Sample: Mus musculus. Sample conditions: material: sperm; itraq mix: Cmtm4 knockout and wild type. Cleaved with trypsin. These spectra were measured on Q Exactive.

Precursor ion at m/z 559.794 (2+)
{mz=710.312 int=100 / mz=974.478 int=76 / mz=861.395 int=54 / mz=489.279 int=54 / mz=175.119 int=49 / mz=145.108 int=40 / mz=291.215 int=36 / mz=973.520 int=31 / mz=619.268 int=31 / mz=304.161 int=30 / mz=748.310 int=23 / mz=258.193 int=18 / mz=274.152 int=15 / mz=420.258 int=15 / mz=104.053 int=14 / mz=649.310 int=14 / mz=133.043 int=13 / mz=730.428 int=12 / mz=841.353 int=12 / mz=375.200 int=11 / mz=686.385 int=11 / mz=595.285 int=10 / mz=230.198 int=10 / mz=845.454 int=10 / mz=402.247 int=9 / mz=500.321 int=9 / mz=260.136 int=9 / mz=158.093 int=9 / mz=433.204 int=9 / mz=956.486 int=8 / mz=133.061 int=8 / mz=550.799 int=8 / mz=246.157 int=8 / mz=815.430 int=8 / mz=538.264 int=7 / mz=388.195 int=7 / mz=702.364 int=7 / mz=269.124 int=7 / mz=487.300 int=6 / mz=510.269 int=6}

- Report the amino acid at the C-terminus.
  Arginine, i.e. R.

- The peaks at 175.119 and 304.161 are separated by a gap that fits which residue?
  Delta = 129.042; match: glutamate (E) (residue mass 129.043).

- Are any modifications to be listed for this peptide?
  Yes: an iTRAQ 4-plex tag on the N-terminus.

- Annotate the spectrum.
  175.119: y1+ +R
304.161: y2+ +E
433.204: y3+ +E
619.268: y5+ +GE
748.310: y6+ +E
861.395: y7+ +L
258.193: b1+ +(+144.10)-L
500.321: b3+ +LE
686.385: b5+ +GE
815.430: b6+ +E
158.093: y1-NH3+
230.198: a1+
145.108: whole tag

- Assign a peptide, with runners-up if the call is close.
  (+144.10)-LLEGEEER
Chance of being right: 99%
Other contenders: n/a

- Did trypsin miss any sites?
  No missed cleavages.

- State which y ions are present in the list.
  y1, y2, y3, y5, y6 and y7.

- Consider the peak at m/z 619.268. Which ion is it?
  m/z 619.268 represents y5+, namely the last 5 residues (GEEER), charge 1+.

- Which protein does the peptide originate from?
  Prelamin-A/C (Lmna, P48678), residues 379 to 386; it is shared, with other genes numbering 2.